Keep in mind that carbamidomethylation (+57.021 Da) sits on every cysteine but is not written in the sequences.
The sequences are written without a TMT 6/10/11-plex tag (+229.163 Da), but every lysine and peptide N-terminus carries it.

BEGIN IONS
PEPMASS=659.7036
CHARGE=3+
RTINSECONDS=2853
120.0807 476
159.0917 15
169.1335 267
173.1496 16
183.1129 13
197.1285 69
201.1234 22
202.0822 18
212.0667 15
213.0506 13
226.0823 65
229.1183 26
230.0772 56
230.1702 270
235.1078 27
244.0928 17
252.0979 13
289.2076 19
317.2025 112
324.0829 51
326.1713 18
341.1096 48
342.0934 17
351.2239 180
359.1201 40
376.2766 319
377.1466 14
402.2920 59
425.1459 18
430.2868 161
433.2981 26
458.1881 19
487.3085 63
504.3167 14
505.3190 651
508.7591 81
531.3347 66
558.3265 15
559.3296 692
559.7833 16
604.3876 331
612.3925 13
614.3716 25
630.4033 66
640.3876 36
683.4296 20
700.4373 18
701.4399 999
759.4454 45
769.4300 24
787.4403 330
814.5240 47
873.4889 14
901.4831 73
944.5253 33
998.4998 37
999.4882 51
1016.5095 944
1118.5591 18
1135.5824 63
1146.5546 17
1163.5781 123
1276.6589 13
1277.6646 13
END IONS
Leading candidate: SIEVENDFLPVEK, 99%
Chemical formula: C84[13C]8H147N17[15N]2O28; Precursor mass error: +0.9 ppm; Share of listed intensity explained: 93%; Source protein: SH3 domain-containing kinase-binding protein 1 (Sh3kbp1, Q925Q9); Observed mass: 1976.089 Da
Explained peaks: 120.0807 is imm. F | 169.1335 is int. PV-CO | 197.1285 is int. PV | 201.1234 is int. EV-CO | 202.0822 is int. ND-CO | 226.0823 is int. EN-H2O | 229.1183 is int. EV | 230.0772 is int. ND | 230.1702 is tag ion | 244.0928 is int. EN | 289.2076 is a1 | 317.2025 is b1 | 326.1713 is int. PVE | 341.1096 is int. END-H2O | 351.2239 is y4++ | 359.1201 is int. END | 376.2766 is y1 | 377.1466 is int. NDF | 402.2920 is a2 | 430.2868 is b2 | 458.1881 is int. VEND | 487.3085 is y2-H2O | 505.3190 is y2 | 531.3347 is a3 | 559.3296 is b3 | 604.3876 is y3 | 640.3876 is b4-H2O | 683.4296 is y4-H2O | 701.4399 is y4 | 759.4454 is a5 | 769.4300 is b5-H2O | 787.4403 is b5 | 814.5240 is y5 | 873.4889 is a6 | 901.4831 is b6 | 998.4998 is b7-H2O | 999.4882 is b7-NH3 | 1016.5095 is b7 | 1135.5824 is a8 | 1146.5546 is b8-NH3 | 1163.5781 is b8 | 1276.6589 is b9 | 1277.6646 is b9 13C

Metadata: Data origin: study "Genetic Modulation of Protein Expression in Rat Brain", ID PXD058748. The sample originates from Rattus norvegicus. The sample: material: whole brain. Enzymatic digestion was performed using trypsin. Note that the data were acquired on Orbitrap Fusion with HCD fragmentation.